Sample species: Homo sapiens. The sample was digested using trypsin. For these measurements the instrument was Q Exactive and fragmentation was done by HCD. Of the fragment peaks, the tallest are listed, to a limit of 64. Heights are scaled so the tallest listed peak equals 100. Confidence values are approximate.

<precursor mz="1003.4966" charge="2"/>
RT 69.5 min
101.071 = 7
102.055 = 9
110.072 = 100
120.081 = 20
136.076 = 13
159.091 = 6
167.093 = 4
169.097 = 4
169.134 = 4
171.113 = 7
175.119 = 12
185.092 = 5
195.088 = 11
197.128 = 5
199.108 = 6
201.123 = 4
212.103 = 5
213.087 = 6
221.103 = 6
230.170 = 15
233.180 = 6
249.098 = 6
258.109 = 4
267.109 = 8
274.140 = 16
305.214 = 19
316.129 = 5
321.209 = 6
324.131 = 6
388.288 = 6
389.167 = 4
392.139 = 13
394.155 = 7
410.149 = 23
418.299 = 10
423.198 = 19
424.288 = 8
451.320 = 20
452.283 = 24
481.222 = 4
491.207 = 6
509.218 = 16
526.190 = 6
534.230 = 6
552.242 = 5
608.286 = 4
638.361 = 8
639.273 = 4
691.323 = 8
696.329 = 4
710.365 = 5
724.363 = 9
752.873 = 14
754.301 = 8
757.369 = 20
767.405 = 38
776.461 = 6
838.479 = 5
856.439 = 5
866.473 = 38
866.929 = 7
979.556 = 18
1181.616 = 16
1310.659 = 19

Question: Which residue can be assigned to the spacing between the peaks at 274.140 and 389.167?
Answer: The two peaks differ by 115.027; this matches aspartate (D), residue mass 115.027.

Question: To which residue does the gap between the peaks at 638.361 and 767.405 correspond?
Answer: They sit 129.044 apart, and that matches glutamate (E) (residue mass 129.043).

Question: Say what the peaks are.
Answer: 274.140: y3, 389.167: y4, 696.329: y7, 452.283: b1, 638.361: b2, 767.405: b3, 866.473: b4, 979.556: b5, 1181.616: b7, 1310.659: b8, 724.363: b9²⁺, 752.873: b10²⁺, 866.929: b12²⁺, 424.288: a1, 838.479: a4, 167.093: int(HG-CO), 171.113: int(GI), 185.092: int(DP-CO), 195.088: int(HG), 199.108: int(PT), 201.123: int(IS), 213.087: int(DP), 249.098: int(EH-H2O), 267.109: int(EH), 316.129: int(WE), 324.131: int(EHG), 423.198: int(HGID), 102.055: Imm-E, 110.072: Imm-H, 120.081: Imm-F, 159.091: Imm-W, 305.214: tag ion

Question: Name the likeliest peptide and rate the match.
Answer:
1. (tmtpro)-FWEVISDEHGIDPTG 99%